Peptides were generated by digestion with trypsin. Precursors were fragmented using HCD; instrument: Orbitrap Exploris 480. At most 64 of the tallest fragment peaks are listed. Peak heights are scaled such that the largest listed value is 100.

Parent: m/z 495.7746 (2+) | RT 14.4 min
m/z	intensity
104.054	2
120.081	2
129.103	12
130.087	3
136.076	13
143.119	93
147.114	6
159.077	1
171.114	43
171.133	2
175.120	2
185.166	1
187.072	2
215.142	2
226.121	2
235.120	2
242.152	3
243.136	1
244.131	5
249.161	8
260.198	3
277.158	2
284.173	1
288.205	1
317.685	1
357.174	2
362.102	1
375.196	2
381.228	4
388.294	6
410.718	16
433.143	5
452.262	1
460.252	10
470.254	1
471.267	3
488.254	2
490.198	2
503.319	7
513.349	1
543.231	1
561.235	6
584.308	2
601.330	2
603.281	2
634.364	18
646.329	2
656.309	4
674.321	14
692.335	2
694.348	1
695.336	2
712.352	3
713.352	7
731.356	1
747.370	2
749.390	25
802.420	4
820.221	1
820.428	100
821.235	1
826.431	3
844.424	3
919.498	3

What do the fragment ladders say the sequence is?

A precursor at m/z 495.7746 with charge 2+ means a neutral mass of 989.535 Da.

y series read C-terminus first; origin at water plus a proton (19.018):
y1 147.114: +128.096 = K
y2 260.198: +113.084 = L/I
y3 388.294: +128.096 = K
y4 503.319: +115.025 = D
y5 634.364: +131.045 = M
y6 749.390: +115.026 = D
y7 820.428: +71.038 = A
y8 919.498: +99.070 = V
From the last y ion to the whole peptide (MH+): 71.04 = A

b ions in order from the N-terminus, measured from a proton (1.007):
b2 171.114: +170.107 = a gap consistent with A + V, or G + L/I
b3 242.152: +71.038 = A
b? 844.424: +602.272 = residues left unassigned
MH+ less water exceeds the last b ion by 128.11, corresponding to K

For the matched peptide, AVADMDKLK, the calculated mass is 989.522 Da. Telling L from I takes more than these masses.

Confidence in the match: very likely
Matched peaks:
* 147.114 = y1 +K
* 260.198 = y2 +L
* 388.294 = y3 +K
* 503.319 = y4 +D
* 634.364 = y5 +M
* 317.685 = y5²⁺
* 749.390 = y6 +D
* 375.196 = y6²⁺
* 820.428 = y7 +A
* 410.718 = y7²⁺
* 919.498 = y8 +V
* 460.252 = y8²⁺
* 171.114 = b2 +AV
* 242.152 = b3 +A
* 844.424 = b8
* 129.103 = y1-H2O
* 130.087 = y1-NH3
* 802.420 = y7-H2O
* 143.119 = a2
* 159.077 = internal-AD-CO
* 187.072 = internal-AD
* 244.131 = internal-DK
* 362.102 = internal-DMD
* 433.143 = internal-ADMD
* 488.254 = internal-MDKL
* 490.198 = internal-DMDK
* 104.054 = imm M